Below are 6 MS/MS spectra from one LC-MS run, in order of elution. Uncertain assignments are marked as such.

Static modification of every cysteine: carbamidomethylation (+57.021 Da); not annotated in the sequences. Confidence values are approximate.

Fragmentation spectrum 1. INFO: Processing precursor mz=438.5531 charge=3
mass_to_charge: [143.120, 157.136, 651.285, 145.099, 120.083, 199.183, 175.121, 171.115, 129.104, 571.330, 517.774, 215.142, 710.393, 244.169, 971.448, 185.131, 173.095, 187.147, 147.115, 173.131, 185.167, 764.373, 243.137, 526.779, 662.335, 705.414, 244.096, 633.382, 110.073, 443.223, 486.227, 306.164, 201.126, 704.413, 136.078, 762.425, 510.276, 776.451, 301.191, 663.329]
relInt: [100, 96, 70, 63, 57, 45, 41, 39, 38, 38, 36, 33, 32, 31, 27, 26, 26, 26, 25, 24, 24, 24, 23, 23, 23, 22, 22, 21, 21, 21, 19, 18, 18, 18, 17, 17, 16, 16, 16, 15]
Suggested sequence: TAGIGENDIHMR (prob. 0.85)
Monoisotopic mass: 1312.6194 Da
Precursor neutral mass: 1312.637 Da
Fragment ions: 110.073 immonium H, 145.099 a2, 173.095 b2, 175.121 y1, 306.164 y2, 443.223 y3, 486.227 y8^2, 971.448 y8

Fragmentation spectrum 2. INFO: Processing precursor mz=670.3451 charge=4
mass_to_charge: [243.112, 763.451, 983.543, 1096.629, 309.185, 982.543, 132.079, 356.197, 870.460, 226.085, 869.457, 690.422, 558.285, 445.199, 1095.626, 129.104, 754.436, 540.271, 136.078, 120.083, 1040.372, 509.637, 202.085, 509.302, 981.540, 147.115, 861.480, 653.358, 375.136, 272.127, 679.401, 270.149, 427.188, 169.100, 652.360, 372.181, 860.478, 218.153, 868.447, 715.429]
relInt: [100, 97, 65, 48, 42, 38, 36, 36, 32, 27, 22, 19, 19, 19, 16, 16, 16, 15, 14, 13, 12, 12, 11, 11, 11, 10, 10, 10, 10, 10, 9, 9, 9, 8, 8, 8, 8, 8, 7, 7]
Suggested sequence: N[+0.9840]GVYDM[+15.9949]DNNIPATITSHKPGYLIK (prob. 0.70)
Precursor neutral mass: 2677.351 Da
Fragment ions: 129.104 y1-18, 136.078 immonium Y, 147.115 y1, 270.149 int PAT, 272.127 b3, 509.302 y14^3, 509.637 y14^3 iso1, 679.401 y12^2, 690.422 y6, 754.436 y14-18^2, 763.451 y14^2, 982.543 y18-18^2, 1040.372 b9

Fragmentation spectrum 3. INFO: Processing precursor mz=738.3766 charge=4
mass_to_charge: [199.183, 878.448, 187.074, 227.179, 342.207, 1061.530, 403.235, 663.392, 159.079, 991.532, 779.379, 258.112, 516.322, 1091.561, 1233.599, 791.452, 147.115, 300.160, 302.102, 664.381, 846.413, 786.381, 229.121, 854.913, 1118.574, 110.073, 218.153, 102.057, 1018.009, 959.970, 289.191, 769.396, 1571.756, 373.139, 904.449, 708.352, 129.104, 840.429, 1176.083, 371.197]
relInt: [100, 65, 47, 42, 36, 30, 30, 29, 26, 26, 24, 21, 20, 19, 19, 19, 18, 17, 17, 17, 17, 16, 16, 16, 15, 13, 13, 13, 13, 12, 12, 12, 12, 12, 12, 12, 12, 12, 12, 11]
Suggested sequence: ILDAADDLSVQVHPDDAYGLAHEGELGK isolated at M+2 (prob. 0.90)
Monoisotopic mass: 2947.4199 Da
Precursor neutral mass: 2949.477 Da (M+2 peak)
Fragment ions: 102.057 immonium E, 110.073 immonium H, 129.104 y1-18, 147.115 y1, 199.183 a2, 227.179 b2, 258.112 int DAA, 300.160 int LDA, 302.102 int ADD, 342.207 b3, 371.197 int LDAA, 373.139 int DAAD, 769.396 y7, 786.381 y15^2, 840.429 y8, 854.913 y16^2, 904.449 y17^2, 959.970 y18-17^2, 1018.009 y19^2, 1061.530 y20^2, 1571.756 y15

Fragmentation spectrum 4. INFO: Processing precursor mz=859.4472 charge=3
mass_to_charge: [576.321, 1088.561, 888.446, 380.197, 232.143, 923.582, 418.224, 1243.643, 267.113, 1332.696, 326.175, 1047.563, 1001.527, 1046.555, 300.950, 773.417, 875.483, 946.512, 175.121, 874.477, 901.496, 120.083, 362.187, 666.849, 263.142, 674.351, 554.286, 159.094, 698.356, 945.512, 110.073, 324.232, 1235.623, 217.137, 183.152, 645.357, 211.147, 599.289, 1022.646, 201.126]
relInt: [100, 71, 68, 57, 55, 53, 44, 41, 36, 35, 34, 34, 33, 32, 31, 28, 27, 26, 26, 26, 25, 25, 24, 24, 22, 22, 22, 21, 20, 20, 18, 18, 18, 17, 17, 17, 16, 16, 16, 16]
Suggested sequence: HEIPVPIDLDNPFSIDQNLWGR isolated at M+1 (prob. 0.98)
Monoisotopic mass: 2574.2867 Da
Precursor neutral mass: 2575.320 Da (M+1 peak)
Fragment ions: 110.073 immonium H, 120.083 immonium F, 159.094 immonium W, 175.121 y1, 183.152 int IP-28, 201.126 int SI, 211.147 int IP, 232.143 y2, 267.113 b2, 326.175 int PID, 362.187 b3-18, 380.197 b3, 418.224 y3, 554.286 int PIDLD, 576.321 b5, 645.357 y5, 666.849 y11^2, 773.417 y6, 888.446 y7, 901.496 b8, 1001.527 y8, 1088.561 y9, 1235.623 y10, 1243.643 b11, 1332.696 y11

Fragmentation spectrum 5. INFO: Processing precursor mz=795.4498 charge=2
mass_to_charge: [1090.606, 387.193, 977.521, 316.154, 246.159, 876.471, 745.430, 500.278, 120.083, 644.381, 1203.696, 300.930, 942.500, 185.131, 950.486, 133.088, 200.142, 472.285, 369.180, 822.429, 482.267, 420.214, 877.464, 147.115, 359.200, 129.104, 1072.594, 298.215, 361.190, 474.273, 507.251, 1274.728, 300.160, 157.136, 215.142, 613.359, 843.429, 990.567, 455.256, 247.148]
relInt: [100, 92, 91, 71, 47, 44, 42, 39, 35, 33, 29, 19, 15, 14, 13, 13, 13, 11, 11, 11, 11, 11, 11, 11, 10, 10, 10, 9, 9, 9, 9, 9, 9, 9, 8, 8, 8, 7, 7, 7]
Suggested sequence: SDLAILTMTGILDAR (prob. 0.90)
Monoisotopic mass: 1588.8494 Da
Precursor neutral mass: 1588.885 Da
Fragment ions: 157.136 int LA-28, 185.131 int LA, 215.142 int LT, 246.159 y2, 298.215 int LAI, 300.160 int DLA, 316.154 b3, 359.200 a4, 361.190 y3, 369.180 b4-18, 387.193 b4, 472.285 a5, 474.273 y4, 482.267 b5-18, 500.278 b5, 613.359 b6, 644.381 y6, 745.430 y7, 876.471 y8, 977.521 y9, 1072.594 y10-18, 1090.606 y10, 1203.696 y11, 1274.728 y12

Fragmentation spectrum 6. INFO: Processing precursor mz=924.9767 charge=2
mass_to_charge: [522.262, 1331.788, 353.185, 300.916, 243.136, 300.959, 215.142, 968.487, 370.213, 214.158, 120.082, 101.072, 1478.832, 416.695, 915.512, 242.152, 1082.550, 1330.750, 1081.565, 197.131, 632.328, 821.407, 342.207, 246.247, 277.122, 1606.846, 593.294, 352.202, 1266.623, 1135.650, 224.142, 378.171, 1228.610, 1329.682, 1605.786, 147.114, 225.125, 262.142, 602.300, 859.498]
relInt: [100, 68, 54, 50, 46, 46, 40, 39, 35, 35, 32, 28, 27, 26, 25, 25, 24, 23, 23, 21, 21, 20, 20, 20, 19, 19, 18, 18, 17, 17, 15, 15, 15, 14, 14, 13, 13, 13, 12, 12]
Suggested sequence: LEFETFIFDLAPYDK isolated at M+1 (prob. 0.99)
Monoisotopic mass: 1846.9029 Da
Precursor neutral mass: 1847.939 Da (M+1 peak)
Fragment ions: 120.082 immonium F, 147.114 y1, 215.142 a2, 225.125 b2-18, 243.136 b2, 262.142 y2, 378.171 int FET, 522.262 y4, 593.294 y5, 821.407 y7, 968.487 y8, 1081.565 y9, 1228.610 y10, 1329.682 y11, 1605.786 y13

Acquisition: Recorded for this sample: material: bacterial cells; medium: meat simulation medium; time: exponential growth phase. Digested with trypsin. The fragmentation method was HCD, and the measurements were made on Q Exactive HF-X.